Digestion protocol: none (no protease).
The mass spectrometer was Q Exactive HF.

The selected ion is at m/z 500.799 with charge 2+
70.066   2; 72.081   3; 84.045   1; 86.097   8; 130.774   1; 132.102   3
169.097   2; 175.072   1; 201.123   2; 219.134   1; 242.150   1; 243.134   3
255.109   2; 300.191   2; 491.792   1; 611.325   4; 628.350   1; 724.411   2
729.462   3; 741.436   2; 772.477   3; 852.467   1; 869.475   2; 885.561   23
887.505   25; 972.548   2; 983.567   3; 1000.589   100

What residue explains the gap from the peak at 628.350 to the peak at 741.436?
Subtraction gives 113.086, which matches the residue mass of leucine or isoleucine (L/I) (113.084).

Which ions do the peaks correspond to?
72.081 V immonium, 84.045 Q-NH3 immonium, 86.097 L/I immonium, 132.102 y1+, 242.150 y2-H2O+, 243.134 y2-NH3+, 255.109 b2-NH3+, 491.792 precursor-H2O++, 611.325 b5-NH3+, 628.350 b5+, 724.411 b6-NH3+, 729.462 y6+, 741.436 b6+, 852.467 b7-NH3+, 885.561 y7+, 1000.589 precursor+

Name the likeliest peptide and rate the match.
DRTVRLQL - 99%